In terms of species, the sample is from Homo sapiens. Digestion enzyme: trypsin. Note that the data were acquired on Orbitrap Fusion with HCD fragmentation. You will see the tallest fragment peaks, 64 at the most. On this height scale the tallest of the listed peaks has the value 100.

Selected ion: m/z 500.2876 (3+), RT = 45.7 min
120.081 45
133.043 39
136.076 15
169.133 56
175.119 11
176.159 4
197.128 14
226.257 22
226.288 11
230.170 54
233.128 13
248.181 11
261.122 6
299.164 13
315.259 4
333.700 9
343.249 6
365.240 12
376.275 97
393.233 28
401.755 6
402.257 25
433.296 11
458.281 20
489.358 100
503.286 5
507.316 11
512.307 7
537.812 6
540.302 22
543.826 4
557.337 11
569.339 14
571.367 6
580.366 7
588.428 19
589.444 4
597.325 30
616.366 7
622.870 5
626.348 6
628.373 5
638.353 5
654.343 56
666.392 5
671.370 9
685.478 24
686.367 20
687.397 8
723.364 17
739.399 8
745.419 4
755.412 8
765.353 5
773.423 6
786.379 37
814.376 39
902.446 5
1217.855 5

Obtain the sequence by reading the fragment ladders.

The precursor appears at m/z 500.2876 with charge 3+; its neutral mass is 1497.841 Da.

y series, reading in from the C-terminus, initial value water plus a proton (19.018):
y1 376.275: +357.257 = K(+229.16)
y2 489.358: +113.083 = L/I
y3 588.428: +99.070 = V
y4 685.478: +97.050 = P
From the last y ion up to MH+: 813.37 = an unread stretch

Reading the b ions from the N-terminus, with a proton (1.007) as the start:
b1 393.233: +392.226 = Y with the terminal +229.16
b2 540.302: +147.069 = F
b3 597.325: +57.023 = G
b4 654.343: +57.018 = G
b5 814.376: +160.033 = C(+57.02)

The peptide in the match is [+229.1629]-YFGGC[+57.0215]PVIK[+229.1629], at 1497.842 Da by calculation. Telling L from I takes more than these masses.

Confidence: 99%
Interpreted peaks:
376.28 → y1 +K[+229.1629]
489.36 → y2 +I
588.43 → y3 +V
685.48 → y4 +P
393.23 → b1 +[+229.1629]-Y
540.30 → b2 +F
597.33 → b3 +G
654.34 → b4 +G
814.38 → b5 +C[+57.0215]
365.24 → a1
512.31 → a2
626.35 → a4
786.38 → a5
169.13 → internal PV-CO
197.13 → internal PV
120.08 → immonium F
133.04 → immonium C(cam)
136.08 → immonium Y
230.17 → whole tag